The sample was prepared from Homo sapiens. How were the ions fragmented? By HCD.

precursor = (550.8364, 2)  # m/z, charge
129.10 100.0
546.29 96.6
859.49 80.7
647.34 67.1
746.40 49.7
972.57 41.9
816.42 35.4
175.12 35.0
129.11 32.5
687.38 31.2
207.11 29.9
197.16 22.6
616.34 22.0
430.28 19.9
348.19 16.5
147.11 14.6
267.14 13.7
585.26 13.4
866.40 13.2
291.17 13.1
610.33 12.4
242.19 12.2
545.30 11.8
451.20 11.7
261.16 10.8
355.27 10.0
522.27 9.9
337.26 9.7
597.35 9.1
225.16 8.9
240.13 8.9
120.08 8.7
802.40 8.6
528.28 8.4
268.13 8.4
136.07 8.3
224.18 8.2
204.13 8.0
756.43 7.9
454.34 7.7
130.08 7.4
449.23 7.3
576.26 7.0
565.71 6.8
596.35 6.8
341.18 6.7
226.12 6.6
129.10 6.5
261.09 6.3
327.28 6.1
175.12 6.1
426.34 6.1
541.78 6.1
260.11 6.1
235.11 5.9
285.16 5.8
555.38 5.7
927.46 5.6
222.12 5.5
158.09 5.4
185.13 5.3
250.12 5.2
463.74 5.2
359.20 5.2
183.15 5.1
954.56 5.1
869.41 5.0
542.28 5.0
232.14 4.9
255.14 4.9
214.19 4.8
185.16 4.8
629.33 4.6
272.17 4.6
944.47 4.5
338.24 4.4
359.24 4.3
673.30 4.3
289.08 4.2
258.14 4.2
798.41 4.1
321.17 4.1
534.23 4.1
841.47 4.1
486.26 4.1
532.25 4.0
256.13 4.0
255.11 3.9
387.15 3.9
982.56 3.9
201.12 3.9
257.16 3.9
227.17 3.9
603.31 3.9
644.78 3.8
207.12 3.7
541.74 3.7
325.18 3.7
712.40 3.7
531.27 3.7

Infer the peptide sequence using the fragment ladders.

With m/z 550.8364 and charge 2+, the precursor has a neutral mass of 1099.658 Da.

y ions: C-terminus first, starting mass water plus a proton (19.018):
y1 147.11: +128.09 = K
y2 204.13: +57.02 = G
y3 261.16: +57.03 = G
y4 348.19: +87.03 = S
y5 449.23: +101.04 = T
y6 546.29: +97.06 = P
y7 647.34: +101.05 = T
y8 746.40: +99.06 = V
y9 859.49: +113.09 = L/I
y10 972.57: +113.08 = L/I
Remaining mass between the last y ion and MH+: 128.10 = K

b series, N-terminal residue first, counted from a proton (1.007):
b2 242.19: +241.18 = a gap that fits K + L/I (order open)
b3 355.27: +113.08 = L/I
b4 454.34: +99.07 = V
b5 555.38: +101.04 = T
b ion 954.56: +399.18 = a gap that this step does not resolve
From the end of the b ladder to the whole peptide (MH+, less water): 128.09 = K

The matched peptide is KLLVTPTSGGK, calculated mass 1099.660 Da. The ladders do not distinguish L from I.

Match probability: 0.99
Peaks accounted for: y1-H2O 129.10, y1-NH3 130.08, y1 147.11, int VT 201.12, y2 204.13, a2 214.19, b2-H2O 224.18, b2-NH3 225.16, int LL 227.17, b2 242.19, y3 261.16, a3 327.28, b3-H2O 337.26, b3-NH3 338.24, y4 348.19, b3 355.27, a4 426.34, y5 449.23, b4 454.34, y6-H2O 528.28, y6 546.29, b5 555.38, y7-H2O 629.33, y7 647.34, y8 746.40, y9-H2O 841.47, y9 859.49, b10 954.56, y10 972.57